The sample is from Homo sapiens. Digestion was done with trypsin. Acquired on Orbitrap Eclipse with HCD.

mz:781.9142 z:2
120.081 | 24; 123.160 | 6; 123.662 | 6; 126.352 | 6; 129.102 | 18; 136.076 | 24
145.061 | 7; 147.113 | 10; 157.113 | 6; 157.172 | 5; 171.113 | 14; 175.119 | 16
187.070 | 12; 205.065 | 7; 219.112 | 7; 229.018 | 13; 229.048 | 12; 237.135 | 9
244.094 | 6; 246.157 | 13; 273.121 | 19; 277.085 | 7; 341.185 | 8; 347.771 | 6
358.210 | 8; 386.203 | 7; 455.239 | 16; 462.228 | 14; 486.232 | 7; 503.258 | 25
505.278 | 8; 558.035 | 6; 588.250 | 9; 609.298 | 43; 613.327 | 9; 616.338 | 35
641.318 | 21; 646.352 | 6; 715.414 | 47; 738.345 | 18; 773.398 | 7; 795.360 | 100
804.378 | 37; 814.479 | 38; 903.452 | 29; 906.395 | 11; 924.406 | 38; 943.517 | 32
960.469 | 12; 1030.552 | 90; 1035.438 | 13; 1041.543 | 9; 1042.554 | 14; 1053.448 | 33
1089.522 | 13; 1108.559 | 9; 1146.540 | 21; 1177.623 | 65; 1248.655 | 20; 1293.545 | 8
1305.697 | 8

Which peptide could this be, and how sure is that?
{"LGSGAFSEVVLAQER": "99%"}

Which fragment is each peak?
120.081 imm(F)
171.113 b2
175.119 y1
273.121 internal-GSGA
358.210 a5
386.203 b5
486.232 y4-NH3
503.258 y4
616.338 y5
715.414 y6
773.398 precursor-NH3++
814.479 y7
943.517 y8
1030.552 y9
1042.554 b11-H2O
1177.623 y10
1248.655 y11
1305.697 y12
Apparently also in the isolation window: AFVHWYVGEGM[Oxidation]EEGEFSEAR [z=3] - b2 219.112, y2 246.157, b4 455.239, y4 462.228, y5 609.298, b5 641.318, y6 738.345, y7 795.360, b6 804.378, b7 903.452, y8 924.406, b8 960.469, y9 1053.448, b9 1089.522, b10 1146.540